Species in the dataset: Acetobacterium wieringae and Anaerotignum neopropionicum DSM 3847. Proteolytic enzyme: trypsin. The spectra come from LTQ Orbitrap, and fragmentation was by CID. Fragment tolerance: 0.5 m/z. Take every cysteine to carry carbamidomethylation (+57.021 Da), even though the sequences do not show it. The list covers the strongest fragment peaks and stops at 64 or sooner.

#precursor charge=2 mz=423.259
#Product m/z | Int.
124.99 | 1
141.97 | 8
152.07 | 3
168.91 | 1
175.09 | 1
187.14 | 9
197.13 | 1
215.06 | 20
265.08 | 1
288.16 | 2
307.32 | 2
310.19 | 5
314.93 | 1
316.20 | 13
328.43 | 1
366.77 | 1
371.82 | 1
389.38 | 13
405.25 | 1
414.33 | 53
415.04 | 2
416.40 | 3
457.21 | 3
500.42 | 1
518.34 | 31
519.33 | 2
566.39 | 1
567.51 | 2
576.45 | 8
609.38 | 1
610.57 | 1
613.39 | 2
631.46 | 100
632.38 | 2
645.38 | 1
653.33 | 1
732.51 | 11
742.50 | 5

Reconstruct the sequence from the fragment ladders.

The precursor sits at m/z 423.259 with charge 2+, so the neutral mass is 844.503 Da.

The y ions, taken from the C-terminus, build up from water plus a proton (19.018):
y2 288.16: +269.14 = a mass that would fit L/I + R
y3 389.38: +101.22 = T
y4 518.34: +128.96 = E
y5 631.46: +113.12 = L/I
y6 732.51: +101.05 = T
End of the y ladder to MH+: 113.00 = L/I

b series (read from the N-terminus; start 1.007, a proton):
b2 215.06: +214.05 = a mass that would fit D + V, or L/I + T
b4 457.21: +242.15 = a mass that would fit E + L/I, or K/Q + N
Last b ion to MH+ minus water: 370.29 = a gap, left open

Putting the steps together: LTLET{269.14}. This is not a full sequence. I and L are not distinguished.

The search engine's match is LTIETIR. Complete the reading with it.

269.14 = IR (calculated 269.185)
Whole peptide: calculated 844.502 Da, measured 844.503.

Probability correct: 0.98
Fragment annotation: 288.16 y2, 389.38 y3, 518.34 y4, 631.46 y5, 316.20 y5 2+, 732.51 y6, 215.06 b2, 457.21 b4, 310.19 b3-H2O, 187.14 a2, 414.33 prec-H2O 2+, 519.33 y4 13C, 632.38 y5 13C